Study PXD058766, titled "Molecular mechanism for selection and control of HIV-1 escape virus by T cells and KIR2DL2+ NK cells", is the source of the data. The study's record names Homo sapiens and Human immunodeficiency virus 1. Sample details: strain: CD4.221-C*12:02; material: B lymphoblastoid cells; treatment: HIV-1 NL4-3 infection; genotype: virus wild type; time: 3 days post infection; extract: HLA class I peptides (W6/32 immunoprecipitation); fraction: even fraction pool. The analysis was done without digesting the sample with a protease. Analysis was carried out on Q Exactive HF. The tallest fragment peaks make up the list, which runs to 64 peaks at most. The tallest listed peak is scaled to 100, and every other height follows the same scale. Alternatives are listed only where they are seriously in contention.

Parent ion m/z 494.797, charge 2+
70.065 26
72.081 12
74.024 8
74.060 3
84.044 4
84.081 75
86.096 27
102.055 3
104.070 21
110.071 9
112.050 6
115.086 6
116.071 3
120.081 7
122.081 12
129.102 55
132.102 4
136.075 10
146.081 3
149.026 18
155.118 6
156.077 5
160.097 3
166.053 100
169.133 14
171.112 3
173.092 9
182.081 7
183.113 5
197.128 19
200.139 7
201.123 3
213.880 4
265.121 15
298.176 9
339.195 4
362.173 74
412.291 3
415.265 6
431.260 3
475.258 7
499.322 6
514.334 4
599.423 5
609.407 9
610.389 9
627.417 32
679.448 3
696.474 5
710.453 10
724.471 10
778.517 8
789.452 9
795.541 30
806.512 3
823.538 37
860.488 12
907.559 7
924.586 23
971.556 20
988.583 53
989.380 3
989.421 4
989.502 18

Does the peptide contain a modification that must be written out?
Yes, oxidation on M9.

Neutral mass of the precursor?
Subtract 1.00728 from the m/z and multiply the result by 2: 987.579 Da.

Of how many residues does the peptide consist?
9 residues in total.

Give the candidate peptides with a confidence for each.
KASKVIPVM[+15.9949] - confident

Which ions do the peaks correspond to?
y1 = 166.053 | K-NH3 immonium = 84.081 | y3 = 362.173 | prec = 988.583 | b8 = 823.538 | b6 = 627.417 | a8 = 795.541 | L/I immonium = 86.096 | P immonium = 70.065 | int(PV) = 197.128 | y2 = 265.121 | int(PV-CO) = 169.133 | V immonium = 72.081 | y8 = 860.488 | b7 = 724.471 | b6-H2O = 609.407 | y7 = 789.452 | y3-CH4SO = 298.176 | b6-NH3 = 610.389 | b2 = 200.139 | y4 = 475.258 | b4 = 415.265 | a6 = 599.423 | a7 = 696.474 | b2-NH3 = 183.113 | b5 = 514.334 | y1-CH4SO = 102.055 | b8-NH3 = 806.512 | y2-CH4SO = 201.123

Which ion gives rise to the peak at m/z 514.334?
That peak, m/z 514.334, is b5: the first 5 residues (KASKV), charge 1+.

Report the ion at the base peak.
The identity of the m/z 166.053 peak is y1: the last residue (M), charge 1+.